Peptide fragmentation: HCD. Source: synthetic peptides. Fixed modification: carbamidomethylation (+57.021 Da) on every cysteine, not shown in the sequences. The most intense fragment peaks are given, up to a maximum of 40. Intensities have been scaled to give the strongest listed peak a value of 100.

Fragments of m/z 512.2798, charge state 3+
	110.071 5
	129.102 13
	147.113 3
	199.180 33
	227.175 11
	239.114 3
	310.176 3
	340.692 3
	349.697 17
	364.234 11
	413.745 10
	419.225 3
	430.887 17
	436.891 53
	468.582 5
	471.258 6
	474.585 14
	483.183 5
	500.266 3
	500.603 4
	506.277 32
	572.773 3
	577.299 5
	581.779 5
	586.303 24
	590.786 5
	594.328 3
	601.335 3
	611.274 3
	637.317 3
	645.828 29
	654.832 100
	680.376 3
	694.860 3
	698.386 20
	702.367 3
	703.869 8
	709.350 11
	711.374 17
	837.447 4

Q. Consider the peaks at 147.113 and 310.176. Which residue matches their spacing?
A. The observed gap, 163.063, agrees with the residue mass of tyrosine (Y), 163.063.

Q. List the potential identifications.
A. IIHTEDKPYKYK, 99%

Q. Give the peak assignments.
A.
- 110.071: Imm-H
- 129.102: y1-H2O
- 147.113: y1
- 199.180: a2
- 227.175: b2
- 239.114: int. HT
- 310.176: y2
- 349.697: y5++
- 364.234: b3
- 413.745: y6++
- 419.225: b7++
- 436.891: y10+++
- 471.258: y7++
- 474.585: y11+++
- 483.183: int. HTED
- 506.277: p-H2O+++
- 577.299: y9-H2O++
- 586.303: y9++
- 594.328: b5
- 601.335: y4
- 645.828: y10-H2O++
- 654.832: y10++
- 694.860: b11++
- 698.386: y5
- 702.367: y11-H2O++
- 709.350: b6
- 711.374: y11++
- 837.447: b7